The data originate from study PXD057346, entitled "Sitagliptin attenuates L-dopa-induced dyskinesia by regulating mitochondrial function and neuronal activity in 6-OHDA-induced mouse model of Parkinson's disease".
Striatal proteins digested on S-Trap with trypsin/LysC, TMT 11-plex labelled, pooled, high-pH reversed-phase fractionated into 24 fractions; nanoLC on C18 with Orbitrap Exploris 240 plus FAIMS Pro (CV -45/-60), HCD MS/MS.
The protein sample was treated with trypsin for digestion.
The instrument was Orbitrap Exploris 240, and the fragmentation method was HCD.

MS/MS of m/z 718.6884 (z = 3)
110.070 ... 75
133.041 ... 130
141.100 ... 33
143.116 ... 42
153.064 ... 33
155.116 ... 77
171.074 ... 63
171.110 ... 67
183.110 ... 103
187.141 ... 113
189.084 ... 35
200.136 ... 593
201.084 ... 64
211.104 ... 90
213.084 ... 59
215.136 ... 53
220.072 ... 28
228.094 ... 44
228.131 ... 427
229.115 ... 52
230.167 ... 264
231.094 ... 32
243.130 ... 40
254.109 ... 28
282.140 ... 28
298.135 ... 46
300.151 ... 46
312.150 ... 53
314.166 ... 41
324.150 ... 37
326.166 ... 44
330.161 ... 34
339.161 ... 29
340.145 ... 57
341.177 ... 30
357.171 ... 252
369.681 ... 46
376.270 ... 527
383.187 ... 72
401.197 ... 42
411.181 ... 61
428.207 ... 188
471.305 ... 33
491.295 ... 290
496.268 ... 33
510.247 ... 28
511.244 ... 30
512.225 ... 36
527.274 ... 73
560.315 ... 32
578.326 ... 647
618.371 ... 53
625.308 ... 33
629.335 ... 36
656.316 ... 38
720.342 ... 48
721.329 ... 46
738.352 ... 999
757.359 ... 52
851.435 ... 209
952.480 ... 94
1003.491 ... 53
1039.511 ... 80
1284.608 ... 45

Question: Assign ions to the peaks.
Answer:
imm. C(cam)	133.041
int(AV-CO)	143.116
int(ST-H2O)	171.074
int(AV)	171.110
int(TL-CO)	187.141
int(ST)	189.084
a(2)	200.136
int(EA)	201.084
b(2)-NH3	211.104
int(ET-H2O)	213.084
int(TL)	215.136
b(2)	228.131
int(VE)	229.115
whole tag	230.167
int(ET)	231.094
int(LE)	243.130
int(EAV-H2O)	282.140
int(EAV)	300.151
int(VET-H2O)	312.150
int(LEA)	314.166
int(VET)	330.161
b(3)-H2O	339.161
b(3)-NH3	340.145
b(3)	357.171
y(4)++	369.681
y(1)	376.270
int(AVET)	401.197
b(4)-NH3	411.181
b(4)	428.207
y(2)	491.295
b(5)-NH3	510.247
b(5)	527.274
y(3)-H2O	560.315
y(3)	578.326
b(6)	656.316
y(4)-H2O	720.342
y(4)-NH3	721.329
y(4)	738.352
b(7)	757.359
y(5)	851.435
y(6)	952.480
y(7)	1039.511
y(10)	1284.608

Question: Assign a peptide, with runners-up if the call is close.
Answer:
#1 NLEAVETLGSTSTIC[Carbamidomethyl]SDK[TMT6plex], 0.99